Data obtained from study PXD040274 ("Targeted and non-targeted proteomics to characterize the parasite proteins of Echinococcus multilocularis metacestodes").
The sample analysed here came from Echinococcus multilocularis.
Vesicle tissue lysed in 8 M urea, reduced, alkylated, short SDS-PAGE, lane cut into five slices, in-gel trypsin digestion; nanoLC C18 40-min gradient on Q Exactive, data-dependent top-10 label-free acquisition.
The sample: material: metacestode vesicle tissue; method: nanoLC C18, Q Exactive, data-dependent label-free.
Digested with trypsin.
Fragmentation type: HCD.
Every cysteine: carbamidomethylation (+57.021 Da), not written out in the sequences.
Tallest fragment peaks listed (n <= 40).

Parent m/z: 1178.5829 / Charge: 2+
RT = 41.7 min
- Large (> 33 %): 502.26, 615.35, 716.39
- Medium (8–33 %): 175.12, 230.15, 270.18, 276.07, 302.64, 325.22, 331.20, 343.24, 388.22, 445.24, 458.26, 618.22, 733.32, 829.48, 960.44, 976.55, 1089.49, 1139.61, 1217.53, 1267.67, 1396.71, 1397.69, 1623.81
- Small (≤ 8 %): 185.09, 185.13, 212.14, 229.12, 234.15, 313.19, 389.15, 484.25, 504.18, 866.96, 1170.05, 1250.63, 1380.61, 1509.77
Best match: TKLDCDNLEQYFITLGGGPSK (0.99)
Modifications: only the fixed ones
Calculated mass: 2355.1417 Da
Mass error: +4.1 ppm
Residues the ladder does not order: T1-K2, C5-D6, N7-L8, S20-K21
Annotation: {"internal PS": 185.09, "b2-H2O": 212.14, "internal LD": 229.12, "b2": 230.15, "y2": 234.15, "internal DC": 276.07, "y3-H2O": 313.19, "b3-H2O": 325.22, "y3": 331.20, "b3": 343.24, "y4": 388.22, "internal LDC": 389.15, "y5": 445.24, "b4": 458.26, "y6-H2O": 484.25, "y6": 502.26, "internal LDCD": 504.18, "y7": 615.35, "y8": 716.39, "b6": 733.32, "y9": 829.48, "b8": 960.44, "y10": 976.55, "b9": 1089.49, "y11": 1139.61, "prec-NH3^2": 1170.05, "y12-NH3": 1250.63, "y12": 1267.67, "b11": 1380.61, "y13": 1396.71}